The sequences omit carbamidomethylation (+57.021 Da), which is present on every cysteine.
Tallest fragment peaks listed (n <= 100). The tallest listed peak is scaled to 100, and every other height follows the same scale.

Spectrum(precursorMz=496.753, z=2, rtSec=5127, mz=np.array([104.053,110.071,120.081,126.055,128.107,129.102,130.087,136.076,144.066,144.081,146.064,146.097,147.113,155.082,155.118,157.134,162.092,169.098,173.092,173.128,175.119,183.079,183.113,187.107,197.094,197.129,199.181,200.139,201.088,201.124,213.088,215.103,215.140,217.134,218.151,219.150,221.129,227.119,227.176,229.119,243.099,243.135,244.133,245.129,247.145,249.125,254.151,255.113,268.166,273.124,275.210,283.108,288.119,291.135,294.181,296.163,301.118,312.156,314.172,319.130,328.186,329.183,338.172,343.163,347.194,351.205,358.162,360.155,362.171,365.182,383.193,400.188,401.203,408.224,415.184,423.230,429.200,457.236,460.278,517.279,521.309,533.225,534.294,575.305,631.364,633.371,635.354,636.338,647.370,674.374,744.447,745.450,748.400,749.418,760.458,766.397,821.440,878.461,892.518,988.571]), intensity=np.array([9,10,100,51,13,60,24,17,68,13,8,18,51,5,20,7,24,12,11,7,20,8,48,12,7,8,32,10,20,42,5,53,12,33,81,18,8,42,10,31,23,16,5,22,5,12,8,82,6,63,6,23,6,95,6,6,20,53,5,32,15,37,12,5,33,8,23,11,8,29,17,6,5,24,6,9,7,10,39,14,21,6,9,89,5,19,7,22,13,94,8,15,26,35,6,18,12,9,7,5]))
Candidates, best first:
* [Acetyl]-EFVDIEAK, 0.80
* anything else, 0.20
What each peak is: 147.11 y1 | 218.15 y2 | 347.19 y3 | 460.28 y4 | 575.31 y5 | 674.37 y6 | 821.44 y7 | 319.13 b2 | 533.23 b4 | 129.10 y1-H2O | 130.09 y1-NH3 | 200.14 y2-H2O | 201.12 y2-NH3 | 329.18 y3-H2O | 301.12 b2-H2O | 400.19 b3-H2O | 144.07 a1 | 291.14 a2 | 296.16 IEA-H2O internal | 314.17 IEA internal | 328.19 VDI internal | 358.16 DIE internal | 362.17 FVD internal | 429.20 DIEA internal | 120.08 imm. F

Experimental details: Origin (species): Bombyx mori. Peptides were generated by digestion with trypsin. Spectra were acquired by HCD fragmentation; the instrument was Orbitrap Exploris 480.